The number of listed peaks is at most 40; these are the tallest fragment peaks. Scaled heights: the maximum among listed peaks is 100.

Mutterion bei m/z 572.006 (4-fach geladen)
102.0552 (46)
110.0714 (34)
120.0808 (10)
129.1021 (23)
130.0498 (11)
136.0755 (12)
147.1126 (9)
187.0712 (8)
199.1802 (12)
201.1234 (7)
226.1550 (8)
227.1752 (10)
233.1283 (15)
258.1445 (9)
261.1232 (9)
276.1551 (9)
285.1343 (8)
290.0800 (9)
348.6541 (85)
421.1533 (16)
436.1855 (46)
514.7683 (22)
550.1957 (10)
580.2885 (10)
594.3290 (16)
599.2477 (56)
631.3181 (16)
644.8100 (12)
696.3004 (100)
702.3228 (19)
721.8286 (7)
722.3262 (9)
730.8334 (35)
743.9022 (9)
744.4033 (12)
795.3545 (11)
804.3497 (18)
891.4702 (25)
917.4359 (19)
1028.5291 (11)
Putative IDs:
#1 KPFGNSLFHMEDGEPYC(cam)EK 0.99
Molecular formula: C101H145N25O32S2
Calculated monoisotopic mass: 2283.9929 Da
Matched intensity: 88%
Protein's organism: Homo sapiens
Measured neutral mass: 2283.995 Da
Stretches of unproven order: K1-P2, F3-S6
Peaks accounted for: y5 (696.3004), y5^2 (348.6541), y4 (599.2477), Imm-E (102.0552), y3 (436.1855), b13^2 (730.8334), Imm-H (110.0714), b8 (891.4702), y1-H2O (129.1021), b9^2 (514.7683), b12^2 (702.3228), internal-PYC(cam) (421.1533), b6 (631.3181), internal-PY-CO (233.1283), b7 (744.4033), b11^2 (644.8100), Imm-Y (136.0755), b9 (1028.5291), b14^2 (795.3545), b10^2 (580.2885), Imm-F (120.0808), internal-EPYC(cam) (550.1957), b13-NH3^2 (722.3262), internal-PY (261.1232), y2-H2O (258.1445), y1 (147.1126), y2 (276.1551), internal-C(cam)E (290.0800), internal-FH (285.1343), b2 (226.1550), internal-GE (187.0712), b13-H2O^2 (721.8286), internal-SL (201.1234)

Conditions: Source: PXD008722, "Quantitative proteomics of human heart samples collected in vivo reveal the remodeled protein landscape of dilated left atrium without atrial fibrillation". The origin of the sample is Homo sapiens. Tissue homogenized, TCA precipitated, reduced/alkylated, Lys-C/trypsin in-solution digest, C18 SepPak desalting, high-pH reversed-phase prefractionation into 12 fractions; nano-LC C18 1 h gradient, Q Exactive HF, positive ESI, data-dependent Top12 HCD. Recorded for this sample: material: right atrium biopsy; clinical group: mitral valve regurgitation; fraction: 2. Proteins were proteolysed with trypsin. These are HCD spectra.